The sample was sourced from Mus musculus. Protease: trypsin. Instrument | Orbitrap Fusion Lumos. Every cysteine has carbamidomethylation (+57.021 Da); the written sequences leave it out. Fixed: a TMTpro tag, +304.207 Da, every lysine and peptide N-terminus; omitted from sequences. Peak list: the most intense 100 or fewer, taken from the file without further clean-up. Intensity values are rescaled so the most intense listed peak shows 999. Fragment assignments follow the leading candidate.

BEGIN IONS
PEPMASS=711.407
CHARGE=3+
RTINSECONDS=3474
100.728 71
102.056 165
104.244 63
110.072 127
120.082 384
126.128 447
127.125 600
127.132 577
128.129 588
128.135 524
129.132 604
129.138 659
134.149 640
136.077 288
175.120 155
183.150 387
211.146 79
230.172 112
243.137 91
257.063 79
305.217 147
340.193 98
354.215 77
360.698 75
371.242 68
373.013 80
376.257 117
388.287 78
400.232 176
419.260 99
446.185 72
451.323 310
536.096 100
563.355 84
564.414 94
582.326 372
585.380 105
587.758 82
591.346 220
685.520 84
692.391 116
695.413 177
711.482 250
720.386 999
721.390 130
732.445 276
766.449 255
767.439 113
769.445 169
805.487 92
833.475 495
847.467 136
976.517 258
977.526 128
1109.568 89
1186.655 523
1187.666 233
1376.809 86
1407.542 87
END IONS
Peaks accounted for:
720.386  b4+
129.138  reporter ion
134.149  reporter ion
129.132  reporter ion
127.125  reporter ion
128.129  reporter ion
127.132  reporter ion
128.135  reporter ion
1186.655  y10+
833.475  b5+
126.128  reporter ion
183.150  int. IP-CO
120.082  F immonium
732.445  y6+
976.517  y8+
1187.666  y10+ M+1
591.346  b3+
102.056  E immonium
175.120  y1+
305.217  tag ion
847.467  y7+
721.390  b4+ M+1
977.526  y8+ M+1
376.257  b1+
692.391  a4+
585.380  y5+
243.137  int. EL
563.355  a3+
211.146  int. IP
354.215  y3-NH3+
371.242  y3+
Possible peptides:
#1 ASQELIPIEDFITPVR - 99%
Calculated monoisotopic mass: 2131.1850 Da
Bond coverage: 11 of 15
Source protein: Large ribosomal subunit protein mL40 (Mrpl40, Q9Z2Q5)
Taxon: Mus musculus